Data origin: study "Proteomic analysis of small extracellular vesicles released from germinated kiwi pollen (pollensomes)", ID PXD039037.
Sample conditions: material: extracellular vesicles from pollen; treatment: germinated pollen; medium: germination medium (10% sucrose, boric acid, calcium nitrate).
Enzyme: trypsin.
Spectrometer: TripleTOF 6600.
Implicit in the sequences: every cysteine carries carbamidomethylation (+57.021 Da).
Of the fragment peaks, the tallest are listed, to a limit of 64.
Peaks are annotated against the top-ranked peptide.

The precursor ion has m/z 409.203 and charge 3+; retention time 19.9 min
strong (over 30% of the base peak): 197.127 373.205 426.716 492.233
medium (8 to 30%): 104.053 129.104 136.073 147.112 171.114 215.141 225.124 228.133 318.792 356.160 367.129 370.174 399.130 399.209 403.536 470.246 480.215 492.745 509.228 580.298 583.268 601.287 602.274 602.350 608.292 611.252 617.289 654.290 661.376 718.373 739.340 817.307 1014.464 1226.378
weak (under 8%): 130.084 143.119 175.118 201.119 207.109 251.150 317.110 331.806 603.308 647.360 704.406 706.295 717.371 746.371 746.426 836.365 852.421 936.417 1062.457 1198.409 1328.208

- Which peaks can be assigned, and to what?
  y1 +K = 147.112, y3 +PE = 373.205, y5 +ND = 602.274, y6 +H = 739.340, y6++ = 370.174, y7 +L = 852.421, y7++ = 426.716, y8++ +M = 492.233, y1-H2O = 129.104, y1-NH3 = 130.084, b2-H2O = 225.124, b3-H2O = 356.160, b7-NH3 = 836.365, b9-NH3 = 1062.457, a2 = 215.141, internal-LH = 251.150, imm. M = 104.053

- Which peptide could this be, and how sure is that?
  ELMLHNDPEK, 0.99

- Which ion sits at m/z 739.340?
  At m/z 739.340: y6, corresponding to the last 6 residues (HNDPEK), charge 1+.

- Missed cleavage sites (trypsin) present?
  There are none.